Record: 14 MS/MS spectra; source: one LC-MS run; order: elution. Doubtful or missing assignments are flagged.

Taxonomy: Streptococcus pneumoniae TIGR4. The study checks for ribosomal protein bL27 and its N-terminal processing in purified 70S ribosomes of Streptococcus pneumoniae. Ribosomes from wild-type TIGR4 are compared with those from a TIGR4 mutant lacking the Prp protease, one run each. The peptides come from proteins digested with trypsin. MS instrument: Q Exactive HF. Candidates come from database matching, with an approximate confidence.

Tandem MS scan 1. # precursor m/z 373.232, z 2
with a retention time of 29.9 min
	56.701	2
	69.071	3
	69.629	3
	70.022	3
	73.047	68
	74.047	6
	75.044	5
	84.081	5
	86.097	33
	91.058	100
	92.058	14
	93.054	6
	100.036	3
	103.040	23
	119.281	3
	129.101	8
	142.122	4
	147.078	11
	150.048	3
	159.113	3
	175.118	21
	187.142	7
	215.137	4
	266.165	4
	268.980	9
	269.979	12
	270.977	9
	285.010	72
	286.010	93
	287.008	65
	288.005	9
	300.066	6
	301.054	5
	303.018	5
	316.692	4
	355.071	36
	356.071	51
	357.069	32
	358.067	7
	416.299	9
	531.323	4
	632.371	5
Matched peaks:
175.118	y1
531.323	y5
266.165	y5^2+
632.371	y6
316.692	y6^2+
215.137	b2
187.142	a2
86.097	Imm-L/I
Ranked matches:
1. LTVSGLR 85%

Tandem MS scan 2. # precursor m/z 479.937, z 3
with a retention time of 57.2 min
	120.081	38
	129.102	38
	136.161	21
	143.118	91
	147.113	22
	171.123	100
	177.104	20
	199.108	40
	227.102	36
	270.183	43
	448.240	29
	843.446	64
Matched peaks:
147.113	y1
448.240	y4
843.446	y8
270.183	b3
129.102	y1-H2O
143.118	a2
199.108	internal-PE-CO
227.102	internal-PE
Ranked matches:
1. AVVVPEPNALAETK 90%

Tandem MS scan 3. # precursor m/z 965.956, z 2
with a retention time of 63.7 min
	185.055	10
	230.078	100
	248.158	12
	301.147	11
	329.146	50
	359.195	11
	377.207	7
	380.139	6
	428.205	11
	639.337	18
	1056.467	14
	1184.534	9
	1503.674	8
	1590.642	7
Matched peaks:
248.158	y2
377.207	y3
639.337	y5
1056.467	y9
1184.534	y10
1503.674	y13
230.078	b2
329.146	b3
359.195	y3-H2O
301.147	a3
Ranked matches:
1. DNVVATFQNSTDYVETK 99%

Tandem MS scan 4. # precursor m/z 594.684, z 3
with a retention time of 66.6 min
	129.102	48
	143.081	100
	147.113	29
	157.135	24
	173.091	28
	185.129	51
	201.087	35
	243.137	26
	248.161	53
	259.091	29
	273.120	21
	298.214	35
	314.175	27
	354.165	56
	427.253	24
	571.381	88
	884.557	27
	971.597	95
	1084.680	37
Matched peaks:
147.113	y1
248.161	y2
571.381	y5
884.557	y8
971.597	y9
1084.680	y10
143.081	b2
129.102	y1-H2O
157.135	internal-LA-CO
173.091	internal-AE-CO
185.129	internal-LA
201.087	internal-AE
243.137	internal-EL
259.091	internal-EE
273.120	internal-SGQ
298.214	internal-LAL
427.253	internal-ELAL
Ranked matches:
1. AAEELALISGQKPLITK 90%

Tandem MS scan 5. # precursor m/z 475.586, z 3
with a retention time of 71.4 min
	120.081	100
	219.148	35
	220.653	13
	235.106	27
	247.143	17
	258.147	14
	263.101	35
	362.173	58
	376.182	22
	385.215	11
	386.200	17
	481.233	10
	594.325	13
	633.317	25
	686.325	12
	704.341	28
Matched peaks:
633.317	y5
247.143	b2
362.173	b3
258.147	y2-NH3
386.200	y3-NH3
219.148	a2
235.106	internal-DF-CO
263.101	internal-DF
120.081	Imm-F
Ranked matches:
1. FVDFLVATEQQK 90%

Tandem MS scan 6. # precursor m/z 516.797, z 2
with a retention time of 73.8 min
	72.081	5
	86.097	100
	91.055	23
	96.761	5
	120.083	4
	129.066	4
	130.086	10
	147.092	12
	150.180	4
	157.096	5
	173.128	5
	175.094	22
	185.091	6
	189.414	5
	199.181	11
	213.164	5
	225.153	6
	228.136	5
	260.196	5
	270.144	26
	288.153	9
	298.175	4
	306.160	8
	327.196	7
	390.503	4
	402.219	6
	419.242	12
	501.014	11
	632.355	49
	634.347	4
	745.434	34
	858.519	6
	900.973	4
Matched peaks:
306.160	y2
419.242	y3
632.355	y5
745.434	y6
858.519	y7
288.153	b3
402.219	y3-NH3
270.144	b3-H2O
72.081	Imm-V
86.097	Imm-L/I
Ranked matches:
1. SSIINVLMR 99%

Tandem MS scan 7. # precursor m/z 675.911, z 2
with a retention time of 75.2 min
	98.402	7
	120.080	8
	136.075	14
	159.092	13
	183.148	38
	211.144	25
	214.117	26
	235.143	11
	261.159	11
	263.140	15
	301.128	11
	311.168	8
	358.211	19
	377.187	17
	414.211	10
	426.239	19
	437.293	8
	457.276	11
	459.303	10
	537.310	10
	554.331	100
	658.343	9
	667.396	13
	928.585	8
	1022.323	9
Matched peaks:
261.159	y2
457.276	y4
554.331	y5
214.117	b2
311.168	b3
537.310	y5-NH3
667.396	precursor-NH3^2+
183.148	internal-PI-CO
211.144	internal-PI
358.211	internal-PIF
120.080	Imm-F
Ranked matches:
1. VNPIFIIPPVNK 90%

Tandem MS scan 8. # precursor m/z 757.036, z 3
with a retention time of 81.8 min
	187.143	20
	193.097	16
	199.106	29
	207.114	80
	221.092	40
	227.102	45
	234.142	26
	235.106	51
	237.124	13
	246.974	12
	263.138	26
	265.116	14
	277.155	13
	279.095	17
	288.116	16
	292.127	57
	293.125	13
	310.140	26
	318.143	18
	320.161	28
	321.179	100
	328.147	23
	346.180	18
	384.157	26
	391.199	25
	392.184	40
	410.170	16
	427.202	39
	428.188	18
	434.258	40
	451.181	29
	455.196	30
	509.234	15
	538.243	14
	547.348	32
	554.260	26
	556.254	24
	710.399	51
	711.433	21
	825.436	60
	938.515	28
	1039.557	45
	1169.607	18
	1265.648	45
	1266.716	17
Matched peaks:
234.142	y2
321.179	y3
434.258	y4
547.348	y5
710.399	y6
825.436	y7
938.515	y8
1039.557	y9
1265.648	y11
235.106	b2
292.127	b3
455.196	b4
554.260	b5
207.114	a2
193.097	internal-YG-CO
199.106	internal-PE-CO
221.092	internal-YG
227.102	internal-PE
237.124	internal-YT-CO
263.138	internal-YV
265.116	internal-YT
277.155	internal-YL
279.095	internal-DY
288.116	internal-TAD
310.140	internal-PET-H2O
320.161	internal-GYV
328.147	internal-PET
451.181	internal-YTAD
556.254	internal-PETLD
Ranked matches:
1. AYGYVYTADPETLDYLISSK 99%

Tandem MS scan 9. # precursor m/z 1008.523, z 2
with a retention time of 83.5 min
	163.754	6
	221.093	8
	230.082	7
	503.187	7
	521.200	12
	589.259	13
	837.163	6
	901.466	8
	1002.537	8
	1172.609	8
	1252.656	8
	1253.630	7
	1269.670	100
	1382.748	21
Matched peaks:
901.466	y8
1269.670	y12
1382.748	y13
221.093	b2
521.200	b5
1172.609	b12
1252.656	y12-NH3
503.187	b5-H2O
Ranked matches:
1. YGANDILPGLTGWAQINGR 90%

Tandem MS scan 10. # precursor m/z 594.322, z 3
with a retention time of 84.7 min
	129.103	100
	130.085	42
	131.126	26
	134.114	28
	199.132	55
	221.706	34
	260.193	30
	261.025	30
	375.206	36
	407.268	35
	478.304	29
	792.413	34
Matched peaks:
260.193	y2
407.268	y3
478.304	y4
792.413	y7
129.103	y1-H2O
130.085	y1-NH3
Ranked matches:
1. IKEGFSVLDNAEAFLK 90%

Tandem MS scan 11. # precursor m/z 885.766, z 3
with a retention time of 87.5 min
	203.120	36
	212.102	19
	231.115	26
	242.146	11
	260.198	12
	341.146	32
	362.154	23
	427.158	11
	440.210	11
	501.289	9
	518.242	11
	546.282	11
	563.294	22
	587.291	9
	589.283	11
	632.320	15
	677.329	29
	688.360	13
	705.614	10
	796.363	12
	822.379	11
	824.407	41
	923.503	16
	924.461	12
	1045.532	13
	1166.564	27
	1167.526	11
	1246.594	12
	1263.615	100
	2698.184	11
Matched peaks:
260.198	y2
563.294	y5
824.407	y7
1166.564	y11
1263.615	y12
632.320	y12^2+
231.115	b2
362.154	b3
546.282	b5
688.360	b7
518.242	y9-NH3^2+
1246.594	y12-NH3
203.120	a2
212.102	internal-PGG
341.146	internal-PGGE
440.210	internal-PGGEV
Ranked matches:
1. VMMLAAAIDNNTFPGGEVFNSSELK 90%

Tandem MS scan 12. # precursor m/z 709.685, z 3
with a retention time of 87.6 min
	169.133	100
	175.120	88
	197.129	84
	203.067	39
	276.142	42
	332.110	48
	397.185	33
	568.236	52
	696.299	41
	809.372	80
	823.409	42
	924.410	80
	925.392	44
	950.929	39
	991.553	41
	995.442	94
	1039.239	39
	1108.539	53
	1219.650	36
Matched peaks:
175.120	y1
568.236	y4
696.299	y5
809.372	y6
924.410	y7
995.442	y8
1108.539	y9
823.409	b7
169.133	internal-VP-CO
197.129	internal-VP
Ranked matches:
1. FQGIDYVPVIADIQDYDR 90%

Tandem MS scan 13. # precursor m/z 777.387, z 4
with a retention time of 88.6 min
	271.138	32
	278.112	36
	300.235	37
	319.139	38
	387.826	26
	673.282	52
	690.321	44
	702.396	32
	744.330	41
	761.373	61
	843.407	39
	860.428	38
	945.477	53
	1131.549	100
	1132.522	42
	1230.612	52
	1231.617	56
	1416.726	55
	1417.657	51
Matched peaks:
1131.549	y10
1230.612	y11
1416.726	y12
271.138	b3
690.321	b7
860.428	b9
673.282	b7-NH3
744.330	b8-NH3
843.407	b9-NH3
278.112	internal-YN
1231.617	y11 M+1
Ranked matches:
1. AQAAYNAAVIAANNAFEWVADKDNENVVK 60%

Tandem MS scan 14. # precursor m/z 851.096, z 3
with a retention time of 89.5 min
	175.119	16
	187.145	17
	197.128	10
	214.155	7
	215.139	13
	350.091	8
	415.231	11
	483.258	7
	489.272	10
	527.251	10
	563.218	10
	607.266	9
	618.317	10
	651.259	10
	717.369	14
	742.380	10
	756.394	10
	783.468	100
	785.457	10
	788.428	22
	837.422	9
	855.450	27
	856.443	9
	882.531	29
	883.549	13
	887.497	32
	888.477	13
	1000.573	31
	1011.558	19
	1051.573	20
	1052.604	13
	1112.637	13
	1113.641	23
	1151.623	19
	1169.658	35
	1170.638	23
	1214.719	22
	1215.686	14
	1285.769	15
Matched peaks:
489.272	y4
618.317	y5
788.428	y7
887.497	y8
1000.573	y9
1113.641	y10
1214.719	y11
1285.769	y12
Ranked matches:
1. GASDM[+15.9949]ILADDNFATIIVAVEEGRK 90%
Probably co-isolated: TLGQQIDVPVFALGTEVPAVEIVR [z=3] - y1 175.119, b2 215.139, y7 783.468, b8 855.450, b10 1051.573, y11 1169.658